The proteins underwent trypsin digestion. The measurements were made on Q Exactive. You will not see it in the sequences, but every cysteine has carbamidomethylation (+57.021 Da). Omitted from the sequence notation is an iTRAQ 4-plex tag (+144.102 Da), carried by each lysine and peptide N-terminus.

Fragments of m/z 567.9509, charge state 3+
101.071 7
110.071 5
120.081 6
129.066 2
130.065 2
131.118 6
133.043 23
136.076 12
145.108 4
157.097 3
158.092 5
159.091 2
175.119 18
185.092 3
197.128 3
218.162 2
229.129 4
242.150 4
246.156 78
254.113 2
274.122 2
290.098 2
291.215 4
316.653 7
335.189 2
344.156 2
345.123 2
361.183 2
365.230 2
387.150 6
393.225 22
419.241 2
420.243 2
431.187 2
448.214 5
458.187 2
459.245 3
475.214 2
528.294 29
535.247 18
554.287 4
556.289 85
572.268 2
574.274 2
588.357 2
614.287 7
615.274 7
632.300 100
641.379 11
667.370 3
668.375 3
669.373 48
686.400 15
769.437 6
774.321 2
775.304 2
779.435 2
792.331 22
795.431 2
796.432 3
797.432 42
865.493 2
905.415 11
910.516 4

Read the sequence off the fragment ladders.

Precursor m/z 567.9509 at 3+ works out to 1700.831 Da neutral mass.

y-ion ladder, read starting at the C-terminus, from H2O plus a proton (19.018):
y1 175.119: +156.101 = R
y? 361.183: +186.064 = perhaps W, or A + D, or E + G (order unknown)
y? 448.214: +87.031 = S
y? 535.247: +87.033 = S
y? 632.300: +97.053 = P
y? 792.331: +160.031 = C(+57.02)
y? 905.415: +113.084 = L/I
Interval from the last y ion to the full peptide (MH+): 796.42 = a gap, left open

b series, reading in from the N-terminus, initial value a proton (1.007):
b1 246.156: +245.149 = T with the terminal +144.10
b2 393.225: +147.069 = F
b3 556.289: +163.064 = Y
b4 669.373: +113.084 = L/I
b5 797.432: +128.059 = Q
b6 910.516: +113.084 = L/I

These singly charged ions give only part of the sequence: TFYLQLCPSS[gap 186.064]R. Mass does not tell L from I, so L stands for either.

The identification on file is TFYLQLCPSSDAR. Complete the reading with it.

Gap 186.064 -> DA (186.064)
The whole peptide comes to 1700.831 Da, against 1700.831 measured.

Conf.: very high, 99%
Assigned peaks:
mz,ion
101.071,imm(Q)
120.081,imm(F)
133.043,imm(C(cam))
136.076,imm(Y)
145.108,whole tag
157.097,int PS-CO
158.092,y1-NH3
175.119,y1
185.092,int PS
218.162,a1
229.129,y2-NH3
242.150,int LQ
246.156,b1
274.122,int LC
290.098,int SSD
316.653,y6++
344.156,y3-NH3
345.123,int CPS
361.183,y3
365.230,a2
387.150,int PSSD
393.225,b2
431.187,y4-NH3
448.214,y4
458.187,int PSSDA
528.294,a3
535.247,y5
556.289,b3
614.287,y6-H2O
615.274,y6-NH3
632.300,y6
641.379,a4
669.373,b4
769.437,a5
774.321,y7-H2O
775.304,y7-NH3
792.331,y7
797.432,b5
905.415,y8
910.516,b6